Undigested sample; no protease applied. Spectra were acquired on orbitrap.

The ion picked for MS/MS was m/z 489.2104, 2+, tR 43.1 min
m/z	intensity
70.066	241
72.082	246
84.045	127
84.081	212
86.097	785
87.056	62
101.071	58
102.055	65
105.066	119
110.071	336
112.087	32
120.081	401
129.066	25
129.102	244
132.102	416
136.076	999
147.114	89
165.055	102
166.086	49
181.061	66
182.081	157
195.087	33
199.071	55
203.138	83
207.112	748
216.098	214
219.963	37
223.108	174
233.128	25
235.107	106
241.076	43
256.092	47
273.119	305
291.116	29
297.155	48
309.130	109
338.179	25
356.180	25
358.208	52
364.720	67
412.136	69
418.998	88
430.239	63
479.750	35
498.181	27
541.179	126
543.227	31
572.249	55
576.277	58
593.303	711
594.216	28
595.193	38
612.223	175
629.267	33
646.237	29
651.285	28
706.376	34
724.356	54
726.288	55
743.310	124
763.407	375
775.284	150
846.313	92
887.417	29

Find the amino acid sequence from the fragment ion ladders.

A neutral mass of 976.406 Da follows from the precursor at m/z 489.2104 with charge 2+.

y ions in order from the C-terminus, measured from water plus a proton (19.018):
y1 132.102: +113.084 = L/I
y2 203.138: +71.036 = A
y(n) 572.249: +369.111 = a gap, not read here
y(n) 629.267: +57.018 = G
y(n) 743.310: +114.043 = N
How far from the last y ion to MH+? 234.10 = maybe A + Y, or F + S, or H + P; order not shown

b ladder, starting at 1.007 for a proton, read from the N-terminus:
b2 235.107: +234.100 = maybe A + Y, or F + S, or H + P; order not shown
b(n) 543.227: +308.120 = a gap, not read here
b(n) 646.237: +103.010 = C
b(n) 775.284: +129.047 = E
b(n) 846.313: +71.029 = A
Taking water and the last b ion from MH+ leaves 113.09 = L/I

The complement of y 572.249 lies 137.06 from b 543.227: H

What the steps support is <gap 234.100>NGHCEAL; they leave the rest open. L stands for leucine or isoleucine, which have the same mass.

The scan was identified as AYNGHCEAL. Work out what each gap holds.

234.100 Da is AY, whose residues add up to 234.100.
Calculated mass 976.407 Da; observed 976.406 Da.

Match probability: 99%
Fragment matches:
  136.08 imm Y
  86.10 imm L/I
  207.11 a2
  132.10 y1
  110.07 imm H
  775.28 b7
  84.05 imm E-H2O
  743.31 y7
  309.13 internal-NGH
  235.11 b2
  846.31 b8
  203.14 y2
  412.14 internal-NGHC
  102.06 imm E
  87.06 imm N
  726.29 y7-NH3
  572.25 y5
  241.08 internal-HC
  195.09 internal-GH
  629.27 y6
  543.23 b5
  646.24 b6